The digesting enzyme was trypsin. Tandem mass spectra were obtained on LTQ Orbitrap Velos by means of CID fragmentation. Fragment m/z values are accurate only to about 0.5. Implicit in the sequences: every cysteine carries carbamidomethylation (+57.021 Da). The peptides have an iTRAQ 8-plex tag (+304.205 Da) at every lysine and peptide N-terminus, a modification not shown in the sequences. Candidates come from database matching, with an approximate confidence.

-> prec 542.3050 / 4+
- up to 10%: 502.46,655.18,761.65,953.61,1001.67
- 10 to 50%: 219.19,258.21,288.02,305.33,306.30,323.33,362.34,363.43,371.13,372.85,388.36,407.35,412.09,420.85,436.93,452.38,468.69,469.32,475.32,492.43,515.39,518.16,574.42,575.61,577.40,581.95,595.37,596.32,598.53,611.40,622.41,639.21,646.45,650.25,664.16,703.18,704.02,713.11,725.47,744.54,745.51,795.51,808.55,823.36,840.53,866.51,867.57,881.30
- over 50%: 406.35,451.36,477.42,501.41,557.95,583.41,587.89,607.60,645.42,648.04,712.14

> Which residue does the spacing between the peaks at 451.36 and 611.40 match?
Here the gap is 160.04, a match for cysteine (C) with carbamidomethylation with its residue mass of 160.03.

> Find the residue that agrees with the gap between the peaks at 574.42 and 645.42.
The separation is 71.00, consistent with alanine (A) at residue mass 71.04.

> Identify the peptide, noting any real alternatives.
TPAAVQELVLDNCK - 99%

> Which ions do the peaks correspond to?
451.36 y1
611.40 y2
725.47 y3
363.43 y3++
840.53 y4
420.85 y4++
953.61 y5
477.42 y5++
583.41 y7++
648.04 y8++
712.14 y9++
761.65 y10++
881.30 y13++
406.35 b1
574.42 b3
645.42 b4
744.54 b5
1001.67 b7
501.41 b7++
557.95 b8++
607.60 b9++
664.16 b10++
492.43 b7-H2O++
598.53 b9-H2O++
655.18 b10-H2O++
475.32 a2
407.35 b1 iso1
452.38 y1 iso1
575.61 b3 iso1
646.45 b4 iso1
745.51 b5 iso1

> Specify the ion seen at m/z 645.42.
The signal at m/z 645.42 corresponds to b4, namely the first 4 residues (TPAA), charge 1+.

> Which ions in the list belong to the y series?
y1, y2, y3, y4, y5, y7, y8, y9, y10 and y13.

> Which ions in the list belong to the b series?
b1, b3, b4, b5, b7, b8, b9 and b10.